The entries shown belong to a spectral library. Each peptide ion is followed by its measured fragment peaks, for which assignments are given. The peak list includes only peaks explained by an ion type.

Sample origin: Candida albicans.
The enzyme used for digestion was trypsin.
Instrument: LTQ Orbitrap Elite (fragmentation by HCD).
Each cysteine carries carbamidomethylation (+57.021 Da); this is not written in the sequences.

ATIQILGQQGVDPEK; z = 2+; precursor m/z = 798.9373
m/z: 101.072, rel: 217, label: Q immonium
m/z: 129.103, rel: 328, label: y1-H2O
m/z: 130.087, rel: 166, label: y1-NH3
m/z: 145.098, rel: 88, label: a2
m/z: 147.114, rel: 287, label: y1
m/z: 155.083, rel: 80, label: b2-H2O
m/z: 173.093, rel: 184, label: b2
m/z: 187.145, rel: 88, label: int TI-CO
m/z: 197.130, rel: 111, label: int TI-H2O
m/z: 199.109, rel: 73, label: int PE-CO
m/z: 199.182, rel: 133, label: int IL-CO
m/z: 214.156, rel: 164, label: int IQ-CO
m/z: 215.141, rel: 78, label: int TI
m/z: 227.104, rel: 166, label: int PE
m/z: 227.177, rel: 145, label: int IL
m/z: 242.151, rel: 795, label: int IQ
m/z: 258.147, rel: 71, label: y2-H2O
m/z: 268.167, rel: 495, label: b3-H2O
m/z: 286.177, rel: 131, label: b3
m/z: 299.173, rel: 84, label: int LGQ
m/z: 343.201, rel: 116, label: int TIQ
m/z: 355.238, rel: 133, label: int IQI
m/z: 373.211, rel: 999, label: y3
m/z: 396.228, rel: 127, label: b4-H2O
m/z: 400.186, rel: 99, label: int QGVD
m/z: 414.238, rel: 407, label: b4
m/z: 470.233, rel: 86, label: y4-H2O
m/z: 488.238, rel: 297, label: y4
m/z: 509.311, rel: 125, label: b5-H2O
m/z: 527.323, rel: 211, label: b5
m/z: 644.329, rel: 246, label: y6
m/z: 647.345, rel: 67, label: y12-H2O²⁺
m/z: 755.365, rel: 97, label: y7-NH3
m/z: 772.387, rel: 99, label: y7
m/z: 883.416, rel: 69, label: y8-NH3
m/z: 957.470, rel: 766, label: y9
m/z: 1070.555, rel: 605, label: y10
m/z: 1183.638, rel: 290, label: y11
m/z: 1294.678, rel: 91, label: y12-NH3
m/z: 1311.700, rel: 93, label: y12
Probability: 99%

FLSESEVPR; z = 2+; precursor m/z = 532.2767
m/z: 102.056, rel: 36, label: E immonium
m/z: 112.088, rel: 34, label: R-NH3 immonium
m/z: 120.082, rel: 999, label: F immonium
m/z: 158.093, rel: 45, label: y1-NH3
m/z: 175.120, rel: 270, label: y1
m/z: 183.114, rel: 26, label: int LS-H2O
m/z: 189.088, rel: 43, label: int SE-CO
m/z: 201.125, rel: 32, label: int LS
m/z: 217.083, rel: 59, label: int SE
m/z: 233.166, rel: 435, label: a2
m/z: 255.147, rel: 113, label: y2-NH3
m/z: 261.161, rel: 110, label: b2
m/z: 272.173, rel: 117, label: y2
m/z: 371.243, rel: 70, label: y3
m/z: 433.159, rel: 24, label: int SESE
m/z: 500.286, rel: 35, label: y4
m/z: 587.317, rel: 167, label: y5
m/z: 716.363, rel: 76, label: y6
m/z: 785.384, rel: 36, label: y7-H2O
m/z: 803.394, rel: 640, label: y7
m/z: 916.478, rel: 61, label: y8
Probability: 99%

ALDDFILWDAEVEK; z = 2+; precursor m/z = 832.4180
m/z: 120.082, rel: 604, label: F immonium
m/z: 129.103, rel: 147, label: y1-H2O
m/z: 130.087, rel: 82, label: y1-NH3
m/z: 147.114, rel: 170, label: y1
m/z: 157.135, rel: 999, label: a2
m/z: 159.093, rel: 155, label: W immonium
m/z: 185.130, rel: 580, label: b2
m/z: 187.072, rel: 73, label: int DA
m/z: 201.088, rel: 75, label: int AE
m/z: 201.124, rel: 141, label: int LD-CO
m/z: 229.119, rel: 133, label: int LD
m/z: 231.062, rel: 133, label: int DD
m/z: 233.166, rel: 80, label: int FI-CO
m/z: 235.110, rel: 115, label: int DF-CO
m/z: 258.146, rel: 201, label: y2-H2O
m/z: 261.162, rel: 87, label: int FI
m/z: 263.104, rel: 181, label: int DF
m/z: 276.158, rel: 187, label: y2
m/z: 300.155, rel: 224, label: b3
m/z: 302.117, rel: 86, label: int WD
m/z: 316.116, rel: 166, label: int DAE
m/z: 344.148, rel: 194, label: int LDD
m/z: 373.153, rel: 91, label: int WDA
m/z: 375.226, rel: 293, label: y3
m/z: 376.188, rel: 119, label: int DFI
m/z: 378.132, rel: 439, label: int DDF
m/z: 397.174, rel: 78, label: b4-H2O
m/z: 415.186, rel: 438, label: b4
m/z: 429.201, rel: 70, label: int AEVE
m/z: 486.247, rel: 82, label: y8-H2O²⁺
m/z: 491.217, rel: 250, label: int LDDF
m/z: 502.196, rel: 149, label: int WDAE
m/z: 504.270, rel: 159, label: y4
m/z: 534.260, rel: 226, label: a5
m/z: 562.254, rel: 334, label: b5
m/z: 575.307, rel: 325, label: y5
m/z: 675.338, rel: 110, label: b6
m/z: 690.333, rel: 372, label: y6
m/z: 876.414, rel: 633, label: y7
m/z: 989.499, rel: 700, label: y8
m/z: 1102.585, rel: 286, label: y9
m/z: 1249.662, rel: 75, label: y10
m/z: 1479.704, rel: 123, label: y12
Probability: 99%

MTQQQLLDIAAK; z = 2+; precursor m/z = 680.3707
m/z: 101.072, rel: 999, label: Q immonium
m/z: 104.054, rel: 659, label: M immonium
m/z: 129.103, rel: 450, label: y1-H2O
m/z: 130.087, rel: 279, label: y1-NH3
m/z: 147.114, rel: 645, label: y1
m/z: 201.124, rel: 174, label: y2-NH3
m/z: 205.102, rel: 506, label: a2
m/z: 215.086, rel: 245, label: b2-H2O
m/z: 218.151, rel: 524, label: y2
m/z: 233.097, rel: 282, label: b2
m/z: 289.189, rel: 618, label: y3
m/z: 342.204, rel: 168, label: int LLD
m/z: 343.145, rel: 337, label: b3-H2O
m/z: 402.273, rel: 441, label: y4
m/z: 517.301, rel: 571, label: y5
m/z: 555.324, rel: 299, label: y10-H2O²⁺
m/z: 630.386, rel: 622, label: y6
m/z: 743.469, rel: 588, label: y7
m/z: 854.507, rel: 240, label: y8-NH3
m/z: 871.531, rel: 397, label: y8
m/z: 982.565, rel: 337, label: y9-NH3
m/z: 999.588, rel: 374, label: y9
m/z: 1110.623, rel: 144, label: y10-NH3
Probability: 99%